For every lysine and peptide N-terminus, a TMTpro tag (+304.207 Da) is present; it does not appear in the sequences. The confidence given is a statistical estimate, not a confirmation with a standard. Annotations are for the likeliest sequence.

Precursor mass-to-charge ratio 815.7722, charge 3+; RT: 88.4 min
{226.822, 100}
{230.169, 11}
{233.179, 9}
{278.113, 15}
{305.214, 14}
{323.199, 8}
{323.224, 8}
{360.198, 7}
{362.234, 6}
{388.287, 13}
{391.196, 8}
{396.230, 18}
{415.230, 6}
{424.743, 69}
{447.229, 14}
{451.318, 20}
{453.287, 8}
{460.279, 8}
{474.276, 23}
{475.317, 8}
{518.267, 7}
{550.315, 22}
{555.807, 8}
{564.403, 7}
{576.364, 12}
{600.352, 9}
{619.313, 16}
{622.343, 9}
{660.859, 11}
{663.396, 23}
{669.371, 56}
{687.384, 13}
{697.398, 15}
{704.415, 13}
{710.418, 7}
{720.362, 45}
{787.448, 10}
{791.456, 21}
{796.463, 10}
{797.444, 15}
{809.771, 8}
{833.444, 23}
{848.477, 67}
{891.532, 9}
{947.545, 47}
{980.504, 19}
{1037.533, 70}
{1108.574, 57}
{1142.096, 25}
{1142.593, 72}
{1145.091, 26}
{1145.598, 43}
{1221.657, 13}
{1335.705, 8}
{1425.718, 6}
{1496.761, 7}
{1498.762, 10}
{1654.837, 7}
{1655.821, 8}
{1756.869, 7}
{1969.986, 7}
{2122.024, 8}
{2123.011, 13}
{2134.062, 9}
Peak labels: 360.198 y3 +GQR; 447.229 y4 +S; 518.267 y5 +A; 619.313 y6 +T; 720.362 y7 +T; 833.444 y8 +I; 980.504 y9 +F; 1037.533 y10 +G; 1108.574 y11 +A; 1221.657 y12 +L; 1335.705 y13 +N; 1498.762 y14 +Y; 1654.837 y16 +GV; 550.315 b3 +TGS; 663.396 b4 +L; 791.456 b5 +Q; 848.477 b6 +G; 947.545 b7 +V; 809.771 parent-H2O+++; 391.196 YNL internal; 305.214 cleaved tag
Call: TGSLQGVYNLAGFITTASGQR, probability 99%
Elemental formula: C101[13C]7H174N28[15N]2O34 | Backbone bonds with an ion: 16 of 20 | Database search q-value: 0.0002 | Precursor neutral mass: 2444.295 Da | Order not shown by the fragments: T1-S3, G19-R21

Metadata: Digestion: trypsin. Instrument: Orbitrap Fusion Lumos.